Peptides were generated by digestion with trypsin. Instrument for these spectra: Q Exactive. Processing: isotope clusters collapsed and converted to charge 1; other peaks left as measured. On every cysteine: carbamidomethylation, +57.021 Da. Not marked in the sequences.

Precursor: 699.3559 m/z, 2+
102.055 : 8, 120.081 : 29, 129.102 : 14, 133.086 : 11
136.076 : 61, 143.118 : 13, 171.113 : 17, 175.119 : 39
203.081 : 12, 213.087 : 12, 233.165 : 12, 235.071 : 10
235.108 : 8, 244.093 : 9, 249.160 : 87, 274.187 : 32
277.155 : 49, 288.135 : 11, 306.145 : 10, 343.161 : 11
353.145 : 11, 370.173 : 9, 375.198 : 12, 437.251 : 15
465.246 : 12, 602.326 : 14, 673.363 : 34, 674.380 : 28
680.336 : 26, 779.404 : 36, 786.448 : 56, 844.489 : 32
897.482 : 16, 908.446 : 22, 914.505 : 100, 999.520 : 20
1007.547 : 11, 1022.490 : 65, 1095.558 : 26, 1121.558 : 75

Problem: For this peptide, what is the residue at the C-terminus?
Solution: Arginine [R].

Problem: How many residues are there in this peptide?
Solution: A total of 11 residues.

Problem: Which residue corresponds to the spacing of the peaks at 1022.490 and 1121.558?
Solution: With a residue mass of 99.068, valine (V) matches the gap of 99.068.

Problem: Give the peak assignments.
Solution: 102.055 [imm. E]; 136.076 [imm. Y]; 175.119 [y1]; 244.093 [internal NE]; 249.160 [a2]; 277.155 [b2]; 343.161 [internal VNE]; 437.251 [y3]; 680.336 [y5]; 779.404 [y6]; 908.446 [y7]; 1022.490 [y8]; 1121.558 [y9]

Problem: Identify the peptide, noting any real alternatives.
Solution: YIVNEVQDVYR 0.99

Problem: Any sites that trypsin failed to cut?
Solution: There are none.

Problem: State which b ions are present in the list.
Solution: b2.

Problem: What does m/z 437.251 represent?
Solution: That's y3 at m/z 437.251, in other words the last 3 residues (VYR), charge 1+.

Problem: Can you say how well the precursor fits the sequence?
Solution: The deviation from the calculated m/z of 699.3566 is -1.0 ppm.